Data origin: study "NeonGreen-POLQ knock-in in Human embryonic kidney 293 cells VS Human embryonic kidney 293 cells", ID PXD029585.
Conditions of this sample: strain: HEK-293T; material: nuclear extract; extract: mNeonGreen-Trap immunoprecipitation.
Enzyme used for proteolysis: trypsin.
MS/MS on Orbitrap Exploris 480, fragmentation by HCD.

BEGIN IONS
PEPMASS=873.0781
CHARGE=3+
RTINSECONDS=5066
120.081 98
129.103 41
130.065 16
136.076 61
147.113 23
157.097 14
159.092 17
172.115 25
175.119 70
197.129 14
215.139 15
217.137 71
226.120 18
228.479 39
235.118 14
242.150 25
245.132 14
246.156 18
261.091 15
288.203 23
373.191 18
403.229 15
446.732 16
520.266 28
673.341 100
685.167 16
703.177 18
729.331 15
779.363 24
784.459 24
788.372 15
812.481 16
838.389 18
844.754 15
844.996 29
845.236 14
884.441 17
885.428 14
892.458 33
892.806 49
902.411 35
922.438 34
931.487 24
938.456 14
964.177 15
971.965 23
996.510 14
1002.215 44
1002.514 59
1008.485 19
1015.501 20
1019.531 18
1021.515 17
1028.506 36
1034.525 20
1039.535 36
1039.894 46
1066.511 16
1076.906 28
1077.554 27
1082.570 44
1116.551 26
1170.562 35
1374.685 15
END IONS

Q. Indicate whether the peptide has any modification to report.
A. No modification to report.

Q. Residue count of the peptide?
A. 22 residues in total.

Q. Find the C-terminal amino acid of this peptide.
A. It is arginine (R).

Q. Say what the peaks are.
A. 175.119 y1+, 673.341 y5+, 788.372 y6+, 902.411 y7+, 1015.501 y8+, 1116.551 y9+, 235.118 b2+, 779.363 b7+, 892.458 b8+, 446.732 b8++, 1039.535 b9+, 520.266 b9++, 1170.562 b10+, 1021.515 b9-H2O+, 120.081 imm(F), 159.092 imm(W)

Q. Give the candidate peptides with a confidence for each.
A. {"HPSQTVELFMMEATLNDPQWSR": 0.99}

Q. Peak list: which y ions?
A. y1, y5, y6, y7, y8 and y9.

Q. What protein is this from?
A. Transformation/transcription domain-associated protein (TRRAP, Q9Y4A5), residues 1565 to 1586.